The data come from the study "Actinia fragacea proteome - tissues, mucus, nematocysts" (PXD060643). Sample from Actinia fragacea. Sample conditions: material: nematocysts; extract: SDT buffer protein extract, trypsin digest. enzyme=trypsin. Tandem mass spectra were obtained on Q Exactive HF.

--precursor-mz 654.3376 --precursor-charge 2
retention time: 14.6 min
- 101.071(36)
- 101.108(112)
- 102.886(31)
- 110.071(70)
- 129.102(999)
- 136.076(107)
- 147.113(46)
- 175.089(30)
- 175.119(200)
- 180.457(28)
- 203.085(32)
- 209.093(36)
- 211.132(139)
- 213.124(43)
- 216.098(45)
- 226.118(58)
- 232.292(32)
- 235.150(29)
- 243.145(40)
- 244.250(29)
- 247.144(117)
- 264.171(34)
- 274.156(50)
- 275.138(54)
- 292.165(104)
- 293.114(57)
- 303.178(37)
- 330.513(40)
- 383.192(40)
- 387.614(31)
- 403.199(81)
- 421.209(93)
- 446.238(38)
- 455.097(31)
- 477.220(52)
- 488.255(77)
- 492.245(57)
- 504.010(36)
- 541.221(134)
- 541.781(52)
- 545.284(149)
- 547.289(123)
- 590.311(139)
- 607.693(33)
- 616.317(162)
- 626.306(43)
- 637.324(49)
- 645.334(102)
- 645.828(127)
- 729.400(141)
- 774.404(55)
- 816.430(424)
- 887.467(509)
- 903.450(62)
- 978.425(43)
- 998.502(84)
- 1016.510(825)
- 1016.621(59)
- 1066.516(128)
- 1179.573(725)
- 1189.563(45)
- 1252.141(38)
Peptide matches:
- KYEASLQNAQR [0.99]
Mods: none
Formula: C55H90N18O19
Monoisotopic mass: 1306.6630 Da
Mass error: -1.8 ppm
Matched intensity: 57%
Bond coverage: 9 of 10
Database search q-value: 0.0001
Protein match: Major antigen-like (LOC116302485, A0A6P8ILG1)
Residues: 252-262
Fragment matches:
1016.510 y9
1179.573 y10
887.467 y8
816.430 y7
175.119 y1
616.317 y5
729.400 y6
645.828 precursor-NH3(2+)
101.108 a1
136.076 immonium Y
292.165 b2
645.334 precursor-H2O(2+)
421.209 b3
998.502 y9-H2O
403.199 b3-H2O
488.255 y4
492.245 b4
293.114 int YE
275.138 b2-NH3
274.156 b2-H2O
303.178 y2
101.071 immonium Q
264.171 a2